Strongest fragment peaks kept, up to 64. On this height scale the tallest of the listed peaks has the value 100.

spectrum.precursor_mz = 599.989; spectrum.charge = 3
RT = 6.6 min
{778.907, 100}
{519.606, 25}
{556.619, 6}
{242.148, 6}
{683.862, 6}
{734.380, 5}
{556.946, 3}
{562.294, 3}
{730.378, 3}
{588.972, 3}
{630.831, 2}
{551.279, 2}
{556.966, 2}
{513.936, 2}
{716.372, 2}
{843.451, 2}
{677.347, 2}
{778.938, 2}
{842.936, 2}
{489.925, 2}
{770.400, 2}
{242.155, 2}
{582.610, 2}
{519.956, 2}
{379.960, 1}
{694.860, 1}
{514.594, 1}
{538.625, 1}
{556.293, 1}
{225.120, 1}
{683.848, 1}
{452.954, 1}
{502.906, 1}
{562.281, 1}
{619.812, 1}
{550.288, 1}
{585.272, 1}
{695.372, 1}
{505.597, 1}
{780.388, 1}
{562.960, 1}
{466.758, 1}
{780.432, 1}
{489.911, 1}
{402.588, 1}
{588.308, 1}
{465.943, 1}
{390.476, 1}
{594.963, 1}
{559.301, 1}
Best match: IQPAQEQARKEAEKTA (probable, 90%)
Share of listed intensity explained: 68%
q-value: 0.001
Protein match: Titin (Ttn, A2ASS6)
Taxon: Mus musculus
Observed mass: 1796.945 Da
Order not fixed by the main ion series: E6-A8, R9-A16
Fragment annotation: 466.758 -> y8++; 630.831 -> y11++; 694.860 -> y12++; 730.378 -> y13++; 778.907 -> y14++; 519.606 -> y14+++; 842.936 -> y15++; 562.294 -> y15+++; 242.148 -> b2; 770.400 -> y14-NH3++; 225.120 -> b2-NH3

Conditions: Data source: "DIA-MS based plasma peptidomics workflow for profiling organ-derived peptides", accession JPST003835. The sample was taken from Mus musculus. Recorded for this sample: material: muscle; extract: endogenous peptide extract. Proteolytic digestion was not part of the sample preparation. Acquired on timsTOF HT.